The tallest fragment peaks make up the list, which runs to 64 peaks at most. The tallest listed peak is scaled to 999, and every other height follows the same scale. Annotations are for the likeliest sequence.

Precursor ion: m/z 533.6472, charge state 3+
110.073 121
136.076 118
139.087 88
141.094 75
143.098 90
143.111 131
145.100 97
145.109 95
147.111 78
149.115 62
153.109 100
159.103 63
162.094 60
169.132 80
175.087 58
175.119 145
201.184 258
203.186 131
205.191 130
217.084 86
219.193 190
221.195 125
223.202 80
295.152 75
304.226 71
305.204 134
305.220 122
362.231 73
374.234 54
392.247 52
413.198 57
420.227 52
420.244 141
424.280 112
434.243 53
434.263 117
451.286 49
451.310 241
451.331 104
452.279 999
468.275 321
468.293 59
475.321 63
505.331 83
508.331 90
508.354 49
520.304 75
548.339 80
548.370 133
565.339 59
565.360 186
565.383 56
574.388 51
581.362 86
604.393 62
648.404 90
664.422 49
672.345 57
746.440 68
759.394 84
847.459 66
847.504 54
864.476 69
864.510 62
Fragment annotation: 451.310: y1 +K[iTRAQ8plex], 565.360: y2 +N, 664.422: y3 +V, 452.279: b1 +[iTRAQ8plex]-F, 648.404: b3 +PV, 864.476: b5 +TD, 548.339: y2-NH3, 565.339: y8-H2O++, 424.280: a1
First choice: [iTRAQ8plex]-FPVTDAVNK[iTRAQ8plex]
Probability correct: 0.99
Other possibilities: -
Modifications: an iTRAQ 8-plex tag on the N-terminus and an iTRAQ 8-plex tag on K9
Chemical formula: C59[13C]14H119N17[15N]2O20
Mass error: -5.7 ppm
Share of listed intensity explained: 27%
Bond coverage: 6 of 8
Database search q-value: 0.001
Organism: Felis catus
Precursor neutral mass: 1597.920 Da
Residues whose order the peaks leave open: P2-V3, T4-D5

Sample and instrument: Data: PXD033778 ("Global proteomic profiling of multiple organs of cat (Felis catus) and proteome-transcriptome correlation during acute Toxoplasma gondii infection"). Material from Felis catus was analysed. Recorded for this sample: time: 7 days post-infection. Protein digestion was performed with trypsin. Acquisition instrument: TripleTOF 5600.